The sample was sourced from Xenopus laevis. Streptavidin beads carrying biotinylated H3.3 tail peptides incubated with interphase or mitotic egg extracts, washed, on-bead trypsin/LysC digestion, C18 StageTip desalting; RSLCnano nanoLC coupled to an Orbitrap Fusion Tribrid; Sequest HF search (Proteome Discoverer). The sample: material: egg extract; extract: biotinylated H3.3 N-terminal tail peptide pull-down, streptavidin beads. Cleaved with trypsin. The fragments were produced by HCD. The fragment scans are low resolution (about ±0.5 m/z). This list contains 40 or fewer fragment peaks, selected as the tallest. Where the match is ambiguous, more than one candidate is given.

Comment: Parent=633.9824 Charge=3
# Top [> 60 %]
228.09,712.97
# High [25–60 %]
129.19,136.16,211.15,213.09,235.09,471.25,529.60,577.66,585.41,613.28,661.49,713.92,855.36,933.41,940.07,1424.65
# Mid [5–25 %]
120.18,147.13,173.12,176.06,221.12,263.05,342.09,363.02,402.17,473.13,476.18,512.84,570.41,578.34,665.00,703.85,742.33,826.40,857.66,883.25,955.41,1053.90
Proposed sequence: VQFTPDEEVLEHITDK (99%)
PTMs: none; Error: -0.4 ppm; Matched intensity: 41%; Neutral mass: 1898.925 Da; Residues whose order the peaks leave open: V1-Q2, F3-V9, H12-I13, T14-D15
Explained peaks: y1 147.13, y3 363.02, y5 613.28, y6 742.33, y7 855.36, b2 228.09, y1-H2O 129.19, b2-NH3 211.15, y4 or b4 476.18, b12-H2O^2+ or y12-H2O^2+ 703.85, y12^2+ or b12^2+ 712.97, y12 or b12 1424.65, imm. F 120.18